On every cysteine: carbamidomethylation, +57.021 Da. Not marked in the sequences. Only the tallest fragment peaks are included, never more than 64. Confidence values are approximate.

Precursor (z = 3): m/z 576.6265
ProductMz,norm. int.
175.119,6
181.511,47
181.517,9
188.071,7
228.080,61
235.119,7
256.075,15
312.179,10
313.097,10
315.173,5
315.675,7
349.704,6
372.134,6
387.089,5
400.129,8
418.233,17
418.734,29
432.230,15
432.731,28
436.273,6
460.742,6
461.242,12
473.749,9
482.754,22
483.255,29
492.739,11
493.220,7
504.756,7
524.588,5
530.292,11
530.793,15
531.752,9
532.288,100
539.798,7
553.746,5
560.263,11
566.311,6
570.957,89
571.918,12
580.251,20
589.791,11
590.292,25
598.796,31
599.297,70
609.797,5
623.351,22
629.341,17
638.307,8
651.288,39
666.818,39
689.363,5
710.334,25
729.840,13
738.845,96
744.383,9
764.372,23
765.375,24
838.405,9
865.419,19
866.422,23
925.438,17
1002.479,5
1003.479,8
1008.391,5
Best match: FLRDPPHTIASTGCR
Certainty: 0.99
Chemical formula: C74H118N24O22S
Mass error: +0.2 ppm
Matched intensity: 28%
Source protein: PAS domain-containing protein (CHLRE_11g469500v5, A0A2K3D884)
Organism: Chlamydomonas reinhardtii
Measured neutral mass: 1726.858 Da
Explained peaks: 175.119 (y1), 493.220 (y4), 580.251 (y5), 651.288 (y6), 764.372 (y7), 865.419 (y8), 1002.479 (y9), 598.796 (y11++), 532.288 (b4), 629.341 (b5), 315.173 (b5++), 432.230 (b7++), 482.754 (b8++), 492.739 (y9-H2O++), 589.791 (y11-H2O++), 473.749 (b8-H2O++), 530.292 (b9-H2O++)

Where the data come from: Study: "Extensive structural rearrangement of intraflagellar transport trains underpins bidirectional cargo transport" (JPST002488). Material from Chlamydomonas reinhardtii was analysed. Conditions of this sample: strain: CC-4422 (dhc1b-3, mt+); genotype: dhc1b-3 temperature-sensitive dynein-2 heavy chain mutant; material: cilia; treatment: 34 °C for 10 hours, in situ DSSO cross-linking; medium: Tris-acetate-phosphate (TAP); extract: DSSO cross-linked peptides, size exclusion chromatography fraction; fraction: SEC B12. The proteins had been digested by trypsin. Mass spectrometer: Orbitrap Eclipse.